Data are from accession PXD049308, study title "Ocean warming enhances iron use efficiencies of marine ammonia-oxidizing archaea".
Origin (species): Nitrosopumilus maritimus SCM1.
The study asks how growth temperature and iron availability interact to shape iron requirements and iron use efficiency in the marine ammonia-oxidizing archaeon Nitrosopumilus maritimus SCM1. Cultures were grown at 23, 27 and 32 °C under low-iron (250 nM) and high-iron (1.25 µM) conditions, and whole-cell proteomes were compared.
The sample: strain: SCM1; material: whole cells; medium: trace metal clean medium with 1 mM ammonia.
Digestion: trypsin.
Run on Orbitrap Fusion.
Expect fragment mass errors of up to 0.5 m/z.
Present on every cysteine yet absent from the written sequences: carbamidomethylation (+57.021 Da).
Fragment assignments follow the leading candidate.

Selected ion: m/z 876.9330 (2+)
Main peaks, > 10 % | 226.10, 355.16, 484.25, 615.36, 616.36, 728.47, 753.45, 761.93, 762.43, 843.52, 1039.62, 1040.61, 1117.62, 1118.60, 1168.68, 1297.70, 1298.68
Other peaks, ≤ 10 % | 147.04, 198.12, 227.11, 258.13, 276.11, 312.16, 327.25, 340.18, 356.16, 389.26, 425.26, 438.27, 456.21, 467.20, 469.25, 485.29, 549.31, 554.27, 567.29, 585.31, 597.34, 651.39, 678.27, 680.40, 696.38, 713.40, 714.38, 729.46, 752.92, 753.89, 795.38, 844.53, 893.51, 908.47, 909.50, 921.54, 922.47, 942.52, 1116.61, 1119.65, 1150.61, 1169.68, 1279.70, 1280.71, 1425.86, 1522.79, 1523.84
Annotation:
147.04 → y1
258.13 → y2-H2O
276.11 → y2
389.26 → y3
438.27 → b4-H2O
456.21 → b4
567.29 → b5-H2O
585.31 → b5
597.34 → y5-H2O
615.36 → y5
616.36 → y5 M+1
696.38 → b6-H2O
713.40 → y12 2+
714.38 → b6
728.47 → y6
729.46 → y6 M+1
761.93 → y13 2+
843.52 → y7
844.53 → y7 M+1
893.51 → b8-NH3
942.52 → y8
1039.62 → y9
1040.61 → y9 M+1
1150.61 → y10-H2O
1168.68 → y10
1169.68 → y10 M+1
1279.70 → y11-H2O
1297.70 → y11
1298.68 → y11 M+1
1425.86 → y12
1522.79 → y13
1523.84 → y13 M+1
Proposed peptide: ETPQEEPVDIPEIEK - 99%
Modified residues: none; Monoisotopic mass: 1751.8465 Da; Error: +2.8 ppm; Share of listed intensity explained: 62%; Cleavages seen: 12 of 14; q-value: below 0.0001; Precursor neutral mass: 1751.851 Da